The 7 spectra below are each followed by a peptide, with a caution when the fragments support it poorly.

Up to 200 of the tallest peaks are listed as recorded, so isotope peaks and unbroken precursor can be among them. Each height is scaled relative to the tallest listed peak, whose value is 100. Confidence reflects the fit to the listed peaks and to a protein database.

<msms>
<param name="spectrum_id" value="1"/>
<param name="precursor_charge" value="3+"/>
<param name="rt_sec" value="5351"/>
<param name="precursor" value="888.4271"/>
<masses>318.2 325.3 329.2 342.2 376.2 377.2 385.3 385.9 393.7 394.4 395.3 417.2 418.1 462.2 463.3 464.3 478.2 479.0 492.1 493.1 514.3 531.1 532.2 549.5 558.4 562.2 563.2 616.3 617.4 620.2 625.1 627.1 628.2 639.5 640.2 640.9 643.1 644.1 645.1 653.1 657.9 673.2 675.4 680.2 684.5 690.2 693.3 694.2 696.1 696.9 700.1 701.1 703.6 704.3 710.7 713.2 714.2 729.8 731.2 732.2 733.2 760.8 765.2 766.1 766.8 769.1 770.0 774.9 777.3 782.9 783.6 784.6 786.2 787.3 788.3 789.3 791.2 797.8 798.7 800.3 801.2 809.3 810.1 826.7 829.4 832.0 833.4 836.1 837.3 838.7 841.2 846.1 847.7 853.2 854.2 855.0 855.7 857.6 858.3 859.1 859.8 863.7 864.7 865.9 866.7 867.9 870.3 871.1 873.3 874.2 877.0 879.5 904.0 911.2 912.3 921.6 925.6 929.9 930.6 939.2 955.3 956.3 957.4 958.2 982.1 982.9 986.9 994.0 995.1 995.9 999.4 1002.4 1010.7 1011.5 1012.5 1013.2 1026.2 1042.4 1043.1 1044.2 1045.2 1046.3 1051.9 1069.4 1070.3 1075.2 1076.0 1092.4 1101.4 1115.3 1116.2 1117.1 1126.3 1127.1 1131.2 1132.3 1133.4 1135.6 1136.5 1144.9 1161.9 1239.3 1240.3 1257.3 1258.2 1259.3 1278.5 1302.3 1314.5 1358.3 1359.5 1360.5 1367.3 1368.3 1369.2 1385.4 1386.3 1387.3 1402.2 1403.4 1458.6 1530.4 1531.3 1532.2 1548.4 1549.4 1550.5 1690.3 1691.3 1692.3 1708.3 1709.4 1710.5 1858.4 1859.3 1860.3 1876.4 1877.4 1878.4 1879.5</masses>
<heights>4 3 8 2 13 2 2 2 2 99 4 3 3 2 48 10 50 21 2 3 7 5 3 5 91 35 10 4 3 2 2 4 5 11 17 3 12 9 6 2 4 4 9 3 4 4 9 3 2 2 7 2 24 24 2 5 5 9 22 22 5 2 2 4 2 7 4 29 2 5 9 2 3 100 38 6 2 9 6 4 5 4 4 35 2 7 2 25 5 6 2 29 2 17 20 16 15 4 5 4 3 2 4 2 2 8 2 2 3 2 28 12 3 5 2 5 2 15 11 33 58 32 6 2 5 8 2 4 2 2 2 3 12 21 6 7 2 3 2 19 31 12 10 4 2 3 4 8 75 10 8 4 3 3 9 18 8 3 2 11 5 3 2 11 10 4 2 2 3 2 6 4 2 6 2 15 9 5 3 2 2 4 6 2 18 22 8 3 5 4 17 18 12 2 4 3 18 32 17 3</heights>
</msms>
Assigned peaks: 376.2 is y1 +K[TMT6plex]; 463.3 is y2 +S; 562.2 is y3 +V; 690.2 is y4 +Q; 787.3 is y5 +P; 394.4 is y5(2+); 858.3 is y6 +A; 955.3 is y7 +P; 478.2 is y7(2+); 1115.3 is y8 +C[Carbamidomethyl]; 558.4 is y8(2+); 675.4 is y10(2+) +AY; 797.8 is y13(2+) +GMG; 826.7 is y14(2+) +G; 877.0 is y15(2+) +T; 982.9 is y17(2+) +PN; 1010.7 is y18(2+) +G; 643.1 is b6; 700.1 is b7 +G; 911.2 is b9 +PN; 1069.4 is b11 +TG; 1126.3 is b12 +G; 1257.3 is b13 +M; 1314.5 is b14 +G; 1385.4 is b15 +A; 693.3 is b15(2+); 1548.4 is b16 +Y; 774.9 is b16(2+); 939.2 is b19(2+) +C[Carbamidomethyl]PA; 1051.9 is b21(2+) +PQ; 1101.4 is b22(2+) +V; 1144.9 is b23(2+) +S; 867.9 is y15-H2O(2+); 929.9 is b19-H2O(2+); 377.2 is y1+i; 464.3 is y2+i; 563.2 is y3+i; 701.1 is b7+i; 788.3 is y5+i; 912.3 is b9+i; 956.3 is y7+i; 1070.3 is b11+i; 1116.2 is y8+i; 1258.2 is b13+i; 1386.3 is b15+i
Rank 1: LLDGDEGPNTGGMGAYC[Carbamidomethyl]PAPQVSK[TMT6plex] (confident, 99%)
Precursor neutral mass: 2662.259 Da

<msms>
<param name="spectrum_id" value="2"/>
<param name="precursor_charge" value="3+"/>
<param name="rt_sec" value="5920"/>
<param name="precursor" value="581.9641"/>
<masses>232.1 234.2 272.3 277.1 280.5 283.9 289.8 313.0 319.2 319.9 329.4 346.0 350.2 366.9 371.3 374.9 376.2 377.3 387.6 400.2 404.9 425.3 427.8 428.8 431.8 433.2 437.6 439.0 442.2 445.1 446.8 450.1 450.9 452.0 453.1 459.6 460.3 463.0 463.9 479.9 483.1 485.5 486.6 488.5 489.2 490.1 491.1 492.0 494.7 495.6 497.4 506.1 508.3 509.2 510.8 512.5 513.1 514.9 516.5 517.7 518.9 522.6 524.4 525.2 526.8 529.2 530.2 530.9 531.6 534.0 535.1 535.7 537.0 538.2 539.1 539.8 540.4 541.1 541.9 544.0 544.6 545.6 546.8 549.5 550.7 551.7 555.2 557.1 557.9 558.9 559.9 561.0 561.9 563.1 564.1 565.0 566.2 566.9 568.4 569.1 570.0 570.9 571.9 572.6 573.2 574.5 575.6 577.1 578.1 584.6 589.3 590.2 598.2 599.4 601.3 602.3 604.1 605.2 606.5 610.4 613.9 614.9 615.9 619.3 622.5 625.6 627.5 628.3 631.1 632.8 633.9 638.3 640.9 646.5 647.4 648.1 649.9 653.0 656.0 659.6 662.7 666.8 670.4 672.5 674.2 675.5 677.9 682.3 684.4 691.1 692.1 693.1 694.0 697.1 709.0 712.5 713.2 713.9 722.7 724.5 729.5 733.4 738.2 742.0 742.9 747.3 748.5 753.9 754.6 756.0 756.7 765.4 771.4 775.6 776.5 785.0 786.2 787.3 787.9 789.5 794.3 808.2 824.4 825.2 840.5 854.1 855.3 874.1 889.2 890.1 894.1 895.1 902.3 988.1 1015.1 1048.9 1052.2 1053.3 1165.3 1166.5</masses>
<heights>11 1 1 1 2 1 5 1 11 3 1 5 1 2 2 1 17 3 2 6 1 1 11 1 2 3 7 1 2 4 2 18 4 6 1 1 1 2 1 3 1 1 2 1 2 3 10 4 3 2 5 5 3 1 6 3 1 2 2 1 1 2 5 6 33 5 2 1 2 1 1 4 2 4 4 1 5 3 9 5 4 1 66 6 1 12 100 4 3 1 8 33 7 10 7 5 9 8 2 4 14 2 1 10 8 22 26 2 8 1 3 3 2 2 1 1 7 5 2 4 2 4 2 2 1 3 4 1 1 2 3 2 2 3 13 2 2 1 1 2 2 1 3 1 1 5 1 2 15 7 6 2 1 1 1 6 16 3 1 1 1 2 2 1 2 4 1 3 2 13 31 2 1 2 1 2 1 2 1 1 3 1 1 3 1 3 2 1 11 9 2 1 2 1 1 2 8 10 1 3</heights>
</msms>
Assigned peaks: 232.1 is y2 +GR; 319.2 is y3 +S; 450.1 is y4 +M; 427.8 is y7(2+) +YIQ; 529.2 is b2 +[TMT6plex]-WI; 889.2 is b6; 526.8 is b7(2+) +Y; 647.4 is b9(2+) +IQ; 713.2 is b10(2+) +M; 756.7 is b11(2+) +S; 555.2 is y10-H2O(2+); 574.5 is b8-H2O(2+); 575.6 is precursor-H2O(3+); 450.9 is y4+i
Rank 1: [TMT6plex]-WISSGEYIQMSGR at M+1 (confident, 99%)
Precursor neutral mass: 1742.870 Da (M+1 peak)

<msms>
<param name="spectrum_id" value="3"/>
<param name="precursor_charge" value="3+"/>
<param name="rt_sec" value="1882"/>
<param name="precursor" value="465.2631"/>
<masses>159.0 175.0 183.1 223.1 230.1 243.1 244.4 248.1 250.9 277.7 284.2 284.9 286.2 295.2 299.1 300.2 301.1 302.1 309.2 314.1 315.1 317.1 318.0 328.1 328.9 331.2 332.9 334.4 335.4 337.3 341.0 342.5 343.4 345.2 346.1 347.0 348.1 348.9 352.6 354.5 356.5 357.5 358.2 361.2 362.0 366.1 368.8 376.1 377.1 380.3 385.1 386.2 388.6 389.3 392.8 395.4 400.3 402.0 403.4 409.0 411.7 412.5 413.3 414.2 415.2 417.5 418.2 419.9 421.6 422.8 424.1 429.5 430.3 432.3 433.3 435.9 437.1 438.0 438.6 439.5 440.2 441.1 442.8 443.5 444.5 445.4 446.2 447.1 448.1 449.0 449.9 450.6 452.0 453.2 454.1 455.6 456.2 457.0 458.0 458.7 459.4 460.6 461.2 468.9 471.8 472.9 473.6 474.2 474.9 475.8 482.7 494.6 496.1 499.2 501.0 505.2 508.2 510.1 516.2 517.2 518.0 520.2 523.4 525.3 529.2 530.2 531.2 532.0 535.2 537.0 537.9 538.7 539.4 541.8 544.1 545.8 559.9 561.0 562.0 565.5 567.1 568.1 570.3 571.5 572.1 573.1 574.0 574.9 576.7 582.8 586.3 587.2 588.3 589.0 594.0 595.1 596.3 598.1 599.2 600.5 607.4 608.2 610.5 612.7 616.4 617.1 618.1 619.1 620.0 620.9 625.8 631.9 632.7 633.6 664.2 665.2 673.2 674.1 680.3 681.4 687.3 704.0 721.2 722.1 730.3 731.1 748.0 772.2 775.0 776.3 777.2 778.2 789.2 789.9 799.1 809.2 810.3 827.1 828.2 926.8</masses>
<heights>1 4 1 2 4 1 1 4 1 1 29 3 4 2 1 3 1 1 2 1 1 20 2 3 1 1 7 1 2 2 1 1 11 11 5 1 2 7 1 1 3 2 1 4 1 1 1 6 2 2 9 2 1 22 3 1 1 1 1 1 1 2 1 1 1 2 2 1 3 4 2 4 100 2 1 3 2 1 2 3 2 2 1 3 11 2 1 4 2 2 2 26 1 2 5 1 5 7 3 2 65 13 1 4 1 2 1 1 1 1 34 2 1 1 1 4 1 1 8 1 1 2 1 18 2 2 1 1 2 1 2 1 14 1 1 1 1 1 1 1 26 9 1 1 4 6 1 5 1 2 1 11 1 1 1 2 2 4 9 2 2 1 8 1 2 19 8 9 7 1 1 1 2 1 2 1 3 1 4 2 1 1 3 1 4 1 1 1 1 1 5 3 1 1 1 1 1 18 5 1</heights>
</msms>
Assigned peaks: 175.0 is y1 +R; 317.1 is y3 +AA; 430.3 is y4 +I; 567.1 is y5 +H; 284.2 is y5(2+); 680.3 is y6 +L; 389.3 is y7(2+) +P; 525.3 is y10(2+) +GNT; 345.2 is b1 +[TMT6plex]-N[Deamidated]; 516.2 is b3 +GN; 617.1 is b4 +T; 827.1 is b6 +PL; 482.7 is b7(2+) +H; 539.4 is b8(2+) +I; 610.5 is b10(2+) +AA; 385.1 is b2-NH3; 599.2 is b4-H2O; 459.4 is precursor-H2O(3+); 386.2 is b2-NH3+i; 517.2 is b3+i; 568.1 is y5+i; 618.1 is b4+i; 681.4 is y6+i; 828.2 is b6+i
Rank 1: [TMT6plex]-N[Deamidated]GNTPLHIAAR (confident, 99%)
Precursor neutral mass: 1392.767 Da

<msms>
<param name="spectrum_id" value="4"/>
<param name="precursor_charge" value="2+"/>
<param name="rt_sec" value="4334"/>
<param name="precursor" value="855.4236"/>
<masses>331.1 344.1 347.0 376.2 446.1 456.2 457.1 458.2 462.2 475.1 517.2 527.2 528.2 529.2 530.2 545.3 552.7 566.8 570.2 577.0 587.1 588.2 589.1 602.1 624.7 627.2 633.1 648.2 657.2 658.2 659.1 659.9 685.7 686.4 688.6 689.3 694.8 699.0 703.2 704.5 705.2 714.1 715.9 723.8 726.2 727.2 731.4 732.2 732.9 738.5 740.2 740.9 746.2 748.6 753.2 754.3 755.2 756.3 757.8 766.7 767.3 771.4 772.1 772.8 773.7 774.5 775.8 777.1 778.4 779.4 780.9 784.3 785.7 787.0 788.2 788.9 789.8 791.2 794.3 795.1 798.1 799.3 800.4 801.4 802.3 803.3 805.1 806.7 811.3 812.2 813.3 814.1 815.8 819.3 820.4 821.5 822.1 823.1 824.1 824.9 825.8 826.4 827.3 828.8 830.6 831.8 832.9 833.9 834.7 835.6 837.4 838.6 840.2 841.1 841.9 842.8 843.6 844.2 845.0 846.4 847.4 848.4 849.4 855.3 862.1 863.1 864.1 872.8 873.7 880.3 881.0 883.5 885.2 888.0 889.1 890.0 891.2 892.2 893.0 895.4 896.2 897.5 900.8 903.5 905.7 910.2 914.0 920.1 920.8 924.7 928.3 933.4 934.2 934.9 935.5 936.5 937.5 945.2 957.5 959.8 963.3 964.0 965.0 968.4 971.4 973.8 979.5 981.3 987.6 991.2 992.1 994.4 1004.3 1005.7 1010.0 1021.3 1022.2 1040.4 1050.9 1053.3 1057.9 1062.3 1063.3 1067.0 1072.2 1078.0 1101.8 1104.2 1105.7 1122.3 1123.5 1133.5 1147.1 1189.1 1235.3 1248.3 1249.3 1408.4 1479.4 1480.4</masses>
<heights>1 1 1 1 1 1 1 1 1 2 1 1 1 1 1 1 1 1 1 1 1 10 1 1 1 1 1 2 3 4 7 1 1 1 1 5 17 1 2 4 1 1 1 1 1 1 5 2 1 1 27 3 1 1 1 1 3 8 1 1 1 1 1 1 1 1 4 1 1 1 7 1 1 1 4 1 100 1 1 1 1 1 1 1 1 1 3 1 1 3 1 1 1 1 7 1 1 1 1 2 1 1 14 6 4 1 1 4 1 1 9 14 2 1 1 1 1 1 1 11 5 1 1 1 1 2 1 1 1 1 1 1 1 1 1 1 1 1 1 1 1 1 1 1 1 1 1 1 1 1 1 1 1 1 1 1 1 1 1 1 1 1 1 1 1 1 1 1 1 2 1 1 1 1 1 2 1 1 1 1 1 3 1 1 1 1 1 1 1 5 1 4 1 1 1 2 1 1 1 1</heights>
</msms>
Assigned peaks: 648.2 is y6; 1021.3 is y10; 1122.3 is y11 +T; 588.2 is b3 +[TMT6plex]-NMI; 689.3 is b4 +T; 847.4 is b6 +GT; 1133.5 is b9 +SQA; 846.4 is precursor-H2O(2+); 589.1 is b3+i; 848.4 is b6+i; 1022.2 is y10+i; 1123.5 is y11+i
Rank 1: [TMT6plex]-NMITGTSQADC[Carbamidomethyl]AVL (fairly confident, 90%)
Precursor neutral mass: 1708.833 Da
Termini: one end was not made by the enzyme

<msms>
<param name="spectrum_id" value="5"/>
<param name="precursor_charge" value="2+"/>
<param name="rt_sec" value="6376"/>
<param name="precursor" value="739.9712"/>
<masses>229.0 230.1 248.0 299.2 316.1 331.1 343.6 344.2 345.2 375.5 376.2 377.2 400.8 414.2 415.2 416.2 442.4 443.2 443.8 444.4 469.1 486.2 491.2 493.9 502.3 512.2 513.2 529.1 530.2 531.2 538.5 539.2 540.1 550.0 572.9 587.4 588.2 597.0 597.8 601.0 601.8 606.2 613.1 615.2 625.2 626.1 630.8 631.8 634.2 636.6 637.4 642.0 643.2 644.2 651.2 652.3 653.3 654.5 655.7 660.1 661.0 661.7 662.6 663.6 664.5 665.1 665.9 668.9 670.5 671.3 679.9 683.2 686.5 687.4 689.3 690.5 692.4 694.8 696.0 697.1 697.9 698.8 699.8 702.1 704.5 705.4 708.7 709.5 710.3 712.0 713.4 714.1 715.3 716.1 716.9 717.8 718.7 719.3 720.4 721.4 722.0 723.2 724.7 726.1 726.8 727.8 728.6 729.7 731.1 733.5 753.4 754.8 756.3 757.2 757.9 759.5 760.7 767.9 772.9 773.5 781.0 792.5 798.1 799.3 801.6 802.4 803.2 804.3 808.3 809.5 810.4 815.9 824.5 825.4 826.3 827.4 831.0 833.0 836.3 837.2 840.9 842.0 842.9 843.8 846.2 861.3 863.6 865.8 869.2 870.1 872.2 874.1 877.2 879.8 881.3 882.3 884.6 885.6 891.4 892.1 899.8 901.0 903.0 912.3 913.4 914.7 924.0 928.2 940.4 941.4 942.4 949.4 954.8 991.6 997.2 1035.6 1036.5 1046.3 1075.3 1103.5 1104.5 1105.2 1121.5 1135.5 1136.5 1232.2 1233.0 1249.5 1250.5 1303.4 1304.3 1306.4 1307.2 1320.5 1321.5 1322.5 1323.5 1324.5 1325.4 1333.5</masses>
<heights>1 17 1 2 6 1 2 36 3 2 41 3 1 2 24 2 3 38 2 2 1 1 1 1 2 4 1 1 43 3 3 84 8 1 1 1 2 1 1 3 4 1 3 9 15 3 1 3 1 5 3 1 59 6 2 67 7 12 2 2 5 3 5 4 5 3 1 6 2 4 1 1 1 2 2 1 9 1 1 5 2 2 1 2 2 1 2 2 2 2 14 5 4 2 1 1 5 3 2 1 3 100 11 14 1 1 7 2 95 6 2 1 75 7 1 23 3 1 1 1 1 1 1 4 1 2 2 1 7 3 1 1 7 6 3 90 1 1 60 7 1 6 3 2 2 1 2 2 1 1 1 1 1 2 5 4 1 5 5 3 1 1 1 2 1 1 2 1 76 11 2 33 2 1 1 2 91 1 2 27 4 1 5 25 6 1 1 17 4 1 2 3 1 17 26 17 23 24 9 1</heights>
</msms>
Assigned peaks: 376.2 is y1 +K[TMT6plex]; 539.2 is y2 +Y; 652.3 is y3 +L; 723.2 is y4 +A; 836.3 is y5 +L; 949.4 is y6 +L; 1036.5 is y7 +S; 1135.5 is y8 +V; 344.2 is b1 +[TMT6plex]-N; 443.2 is b2 +V; 530.2 is b3 +S; 643.2 is b4 +L; 756.3 is b5 +L; 827.4 is b6 +A; 940.4 is b7 +L; 1103.5 is b8 +Y; 512.2 is b3-H2O; 625.2 is b4-H2O; 316.1 is a1; 415.2 is a2; 615.2 is a4; 731.1 is precursor-H2O(2+); 377.2 is y1+i; 531.2 is b3+i; 540.1 is y2+i; 644.2 is b4+i; 653.3 is y3+i; 757.2 is b5+i; 837.2 is y5+i; 941.4 is b7+i; 1104.5 is b8+i; 1136.5 is y8+i
Rank 1: [TMT6plex]-NVSLLALYK[TMT6plex] (confident, 99%)
Precursor neutral mass: 1477.928 Da
Termini: one end was not made by the enzyme

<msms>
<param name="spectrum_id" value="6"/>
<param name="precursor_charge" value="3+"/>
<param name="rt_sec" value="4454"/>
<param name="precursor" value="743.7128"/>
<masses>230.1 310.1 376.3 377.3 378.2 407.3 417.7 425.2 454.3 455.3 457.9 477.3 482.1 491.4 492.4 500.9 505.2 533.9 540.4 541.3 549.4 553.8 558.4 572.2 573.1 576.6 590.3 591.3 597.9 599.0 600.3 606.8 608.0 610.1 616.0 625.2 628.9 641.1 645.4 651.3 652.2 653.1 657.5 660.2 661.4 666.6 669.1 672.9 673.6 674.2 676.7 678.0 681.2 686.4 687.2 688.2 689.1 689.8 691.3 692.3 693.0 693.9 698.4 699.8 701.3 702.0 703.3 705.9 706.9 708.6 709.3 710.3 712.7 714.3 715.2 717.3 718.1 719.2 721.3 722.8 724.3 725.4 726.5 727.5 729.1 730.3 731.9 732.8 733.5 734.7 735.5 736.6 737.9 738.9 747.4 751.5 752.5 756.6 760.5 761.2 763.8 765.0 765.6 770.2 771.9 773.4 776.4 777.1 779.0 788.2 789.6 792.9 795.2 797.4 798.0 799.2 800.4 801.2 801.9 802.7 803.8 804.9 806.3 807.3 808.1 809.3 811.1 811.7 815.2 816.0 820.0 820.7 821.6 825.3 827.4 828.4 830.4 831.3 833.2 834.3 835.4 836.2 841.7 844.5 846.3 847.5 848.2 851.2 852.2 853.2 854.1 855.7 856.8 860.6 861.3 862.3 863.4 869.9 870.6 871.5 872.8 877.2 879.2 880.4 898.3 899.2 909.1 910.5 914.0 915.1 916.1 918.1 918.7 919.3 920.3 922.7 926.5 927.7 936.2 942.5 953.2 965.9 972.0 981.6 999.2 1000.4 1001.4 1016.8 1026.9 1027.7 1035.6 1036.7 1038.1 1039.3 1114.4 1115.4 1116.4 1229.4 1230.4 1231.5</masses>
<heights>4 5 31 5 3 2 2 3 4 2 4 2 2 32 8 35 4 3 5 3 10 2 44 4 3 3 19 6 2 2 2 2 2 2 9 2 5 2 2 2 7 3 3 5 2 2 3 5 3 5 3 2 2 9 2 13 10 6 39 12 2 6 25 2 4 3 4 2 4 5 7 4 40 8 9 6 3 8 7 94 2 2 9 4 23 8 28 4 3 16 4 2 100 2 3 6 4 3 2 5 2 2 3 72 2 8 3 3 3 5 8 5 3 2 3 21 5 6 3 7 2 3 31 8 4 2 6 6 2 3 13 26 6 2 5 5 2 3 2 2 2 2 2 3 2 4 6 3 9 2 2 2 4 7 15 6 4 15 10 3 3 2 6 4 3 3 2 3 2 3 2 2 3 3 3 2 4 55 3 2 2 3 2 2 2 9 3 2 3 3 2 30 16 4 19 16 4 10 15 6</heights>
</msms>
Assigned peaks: 376.3 is y1 +K[TMT6plex]; 590.3 is y3 +VD; 691.3 is y4 +T; 806.3 is y5 +D; 1000.4 is y6 +H[Carbamidomethyl]; 558.4 is y7(2+) +D; 1230.4 is y8 +D; 616.0 is y8(2+); 789.6 is y11(2+) +VTF; 505.2 is b3 +[TMT6plex]-GFA; 652.2 is b4 +F; 852.2 is b6 +VT; 1114.4 is b8 +FD; 1229.4 is b9 +D; 712.7 is b10(2+) +H[Carbamidomethyl]; 770.2 is b11(2+) +D; 820.7 is b12(2+) +T; 869.9 is b13(2+) +V; 927.7 is b14(2+) +D; 491.4 is y2 or b7-H2O(2+); 737.9 is precursor-H2O(3+); 377.3 is y1+i; 591.3 is y3+i; 653.1 is b4+i; 692.3 is y4+i; 807.3 is y5+i; 853.2 is b6+i; 1001.4 is y6+i; 1231.5 is y8+i
Rank 1: [TMT6plex]-GFAFVTFDDH[Carbamidomethyl]DTVDK[TMT6plex] (fairly confident, 90%)
Precursor neutral mass: 2228.117 Da

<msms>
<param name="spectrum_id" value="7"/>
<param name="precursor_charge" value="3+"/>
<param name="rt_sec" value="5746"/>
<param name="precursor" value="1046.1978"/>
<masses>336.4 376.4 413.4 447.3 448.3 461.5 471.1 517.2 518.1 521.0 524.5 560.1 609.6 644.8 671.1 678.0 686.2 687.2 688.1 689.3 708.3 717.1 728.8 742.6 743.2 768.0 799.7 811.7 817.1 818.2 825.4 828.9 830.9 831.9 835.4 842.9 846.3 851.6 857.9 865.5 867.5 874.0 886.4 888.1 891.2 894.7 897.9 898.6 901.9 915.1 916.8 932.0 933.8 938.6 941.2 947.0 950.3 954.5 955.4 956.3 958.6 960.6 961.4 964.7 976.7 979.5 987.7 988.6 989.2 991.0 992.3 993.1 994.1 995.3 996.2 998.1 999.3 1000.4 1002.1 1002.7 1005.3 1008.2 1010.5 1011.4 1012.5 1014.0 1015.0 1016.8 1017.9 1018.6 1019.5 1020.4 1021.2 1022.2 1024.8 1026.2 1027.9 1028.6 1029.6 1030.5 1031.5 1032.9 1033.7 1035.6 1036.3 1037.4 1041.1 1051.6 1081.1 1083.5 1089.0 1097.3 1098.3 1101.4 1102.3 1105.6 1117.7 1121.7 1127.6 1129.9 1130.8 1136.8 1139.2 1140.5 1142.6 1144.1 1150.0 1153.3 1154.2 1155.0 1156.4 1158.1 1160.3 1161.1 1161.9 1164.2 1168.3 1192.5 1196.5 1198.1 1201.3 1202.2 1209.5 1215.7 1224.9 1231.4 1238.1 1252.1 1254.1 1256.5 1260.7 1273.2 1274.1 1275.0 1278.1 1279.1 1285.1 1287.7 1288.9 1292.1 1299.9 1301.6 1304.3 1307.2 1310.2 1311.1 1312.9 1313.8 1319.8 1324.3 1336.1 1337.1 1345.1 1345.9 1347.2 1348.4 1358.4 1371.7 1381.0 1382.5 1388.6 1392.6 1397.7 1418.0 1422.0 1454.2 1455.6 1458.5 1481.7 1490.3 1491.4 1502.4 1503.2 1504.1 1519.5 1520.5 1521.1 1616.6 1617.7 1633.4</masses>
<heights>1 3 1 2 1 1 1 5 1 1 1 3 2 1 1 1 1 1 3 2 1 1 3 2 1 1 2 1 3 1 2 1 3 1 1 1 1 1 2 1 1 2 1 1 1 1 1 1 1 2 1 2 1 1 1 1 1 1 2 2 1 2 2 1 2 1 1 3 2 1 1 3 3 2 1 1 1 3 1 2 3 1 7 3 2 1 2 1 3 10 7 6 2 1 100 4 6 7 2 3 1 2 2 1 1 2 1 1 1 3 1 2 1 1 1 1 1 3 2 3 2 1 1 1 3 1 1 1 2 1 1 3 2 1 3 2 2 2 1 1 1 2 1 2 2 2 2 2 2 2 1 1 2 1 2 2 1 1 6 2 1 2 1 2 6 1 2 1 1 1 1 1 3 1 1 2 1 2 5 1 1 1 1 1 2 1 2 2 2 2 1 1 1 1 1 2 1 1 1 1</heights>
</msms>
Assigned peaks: 376.4 is y1 +K[TMT6plex]; 447.3 is y2 +A; 1301.6 is y9; 817.1 is y12(2+) +LSM; 517.2 is b3 +[TMT6plex]-DGD; 1028.6 is b8-NH3; 1142.6 is b9-H2O; 518.1 is b3+i; 1029.6 is b8-NH3+i
Rank 1: [TMT6plex]-DGDVTITNDGATILSMM[Oxidation]DVDHQIAK[TMT6plex] at M+2 (tentative, 60%) or [TMT6plex]-DGDVTITNDGATILSM[Oxidation]MDVDHQIAK[TMT6plex] at M+2 (doubtful, 10%) or another sequence or form (doubtful, 30%)
Positional isomers that this scan does not fully resolve.
Precursor neutral mass: 3135.572 Da (M+2 peak)

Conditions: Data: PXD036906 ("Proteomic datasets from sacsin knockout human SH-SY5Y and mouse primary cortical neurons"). In terms of species, the sample is from Mus musculus. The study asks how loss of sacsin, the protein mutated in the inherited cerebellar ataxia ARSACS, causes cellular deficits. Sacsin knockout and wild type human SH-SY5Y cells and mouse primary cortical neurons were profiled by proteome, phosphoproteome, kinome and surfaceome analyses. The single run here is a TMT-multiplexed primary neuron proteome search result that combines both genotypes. The digest was prepared with trypsin. Precursor fragmentation: CID. Expect fragment mass errors of up to 0.5 m/z.